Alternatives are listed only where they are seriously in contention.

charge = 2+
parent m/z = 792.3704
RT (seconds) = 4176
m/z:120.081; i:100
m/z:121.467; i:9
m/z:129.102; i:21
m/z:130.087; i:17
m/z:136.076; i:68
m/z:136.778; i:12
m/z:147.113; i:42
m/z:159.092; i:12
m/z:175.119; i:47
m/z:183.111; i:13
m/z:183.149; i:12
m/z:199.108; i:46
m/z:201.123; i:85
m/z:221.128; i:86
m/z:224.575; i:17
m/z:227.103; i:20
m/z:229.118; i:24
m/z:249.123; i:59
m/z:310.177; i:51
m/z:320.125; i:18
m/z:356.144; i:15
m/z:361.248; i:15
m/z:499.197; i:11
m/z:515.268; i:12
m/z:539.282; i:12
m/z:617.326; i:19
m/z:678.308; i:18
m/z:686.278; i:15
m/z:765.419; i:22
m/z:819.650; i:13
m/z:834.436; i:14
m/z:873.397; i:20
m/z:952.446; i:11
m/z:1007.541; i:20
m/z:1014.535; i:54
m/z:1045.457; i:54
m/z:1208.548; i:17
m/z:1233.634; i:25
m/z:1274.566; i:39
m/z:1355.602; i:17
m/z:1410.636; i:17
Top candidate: DIFQQIYDTQYK and a sodium ion in place of a proton (+21.982 Da), position not fixed by the fragments
Confidence in the match: fairly confident, 90%
Peak annotations: immonium F 120.081 | a_2 201.123 | immonium Y 136.076 | b_8 1045.457 | y_2 310.177 | y_1 147.113 | b_10 1274.566 | b_2 229.118 | y_1-H2O 129.102 | y_10^2+ 678.308 | y_10 1355.602 | y_9 1208.548 | y_1-NH3 130.087 | y_4 539.282 | y_7 952.446

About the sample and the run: Derived from Sordaria macrospora. Sample details: genotype: wild type; medium: SWG medium. Cleaved with trypsin. Run on Q Exactive HF, fragmented with HCD.